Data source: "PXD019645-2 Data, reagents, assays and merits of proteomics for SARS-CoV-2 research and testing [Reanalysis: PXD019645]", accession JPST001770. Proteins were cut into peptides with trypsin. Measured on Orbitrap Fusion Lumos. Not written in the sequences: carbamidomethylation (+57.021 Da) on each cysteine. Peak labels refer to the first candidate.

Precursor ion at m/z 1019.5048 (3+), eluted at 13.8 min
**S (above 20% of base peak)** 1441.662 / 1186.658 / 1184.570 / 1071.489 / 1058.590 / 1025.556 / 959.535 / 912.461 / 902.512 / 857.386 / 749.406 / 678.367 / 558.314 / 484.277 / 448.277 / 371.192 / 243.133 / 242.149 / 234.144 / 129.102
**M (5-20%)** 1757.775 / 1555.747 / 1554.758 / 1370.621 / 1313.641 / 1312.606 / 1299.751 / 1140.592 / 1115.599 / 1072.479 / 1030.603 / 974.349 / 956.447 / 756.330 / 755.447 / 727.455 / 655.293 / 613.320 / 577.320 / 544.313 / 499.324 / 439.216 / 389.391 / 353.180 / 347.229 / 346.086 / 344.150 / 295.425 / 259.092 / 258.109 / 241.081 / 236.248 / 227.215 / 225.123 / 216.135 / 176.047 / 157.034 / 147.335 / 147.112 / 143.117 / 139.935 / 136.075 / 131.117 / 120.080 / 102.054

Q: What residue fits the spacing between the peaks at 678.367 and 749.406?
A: Here the gap is 71.039, a match for alanine (A) with its residue mass of 71.037.

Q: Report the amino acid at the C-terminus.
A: Lysine [K].

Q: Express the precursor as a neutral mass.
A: Result 3055.493 Da; calc: (m/z − 1.00728) × 3.

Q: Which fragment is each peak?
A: y8 912.46 | int GALE 371.19 | y6 678.37 | y7 749.41 | int GAL 242.15 | b13 1186.66 | b10 959.54 | y1-H2O 129.10 | b11 1058.59 | y4 448.28 | y2 234.14 | y9 1025.56 | b9 902.51 | b12++ 558.31 | int LE 243.13 | b8 755.45 | int EE-H2O 241.08 | Imm-F 120.08 | b12 1115.60 | int EE 259.09 | int LE-H2O 225.12 | int DDD 346.09 | y5 577.32 | y10 1140.59 | y1 147.11 | b14 1299.75 | y12 1370.62 | y15 1757.78 | y3 347.23 | a11 1030.60 | y2-H2O 216.14 | b5 499.32 | Imm-Y 136.08 | Imm-E 102.05

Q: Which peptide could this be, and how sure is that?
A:
  KLGISGQAFGVGALEEEDDDIYATETLSK - 0.99

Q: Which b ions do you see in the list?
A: b5, b8, b9, b10, b11, b12, b13 and b14.

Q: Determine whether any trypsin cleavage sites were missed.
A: The number of missed sites is 1: after K1.

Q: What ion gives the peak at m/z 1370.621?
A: Peak at m/z 1370.621, assigned y12: the last 12 residues (DDDIYATETLSK), charge 1+.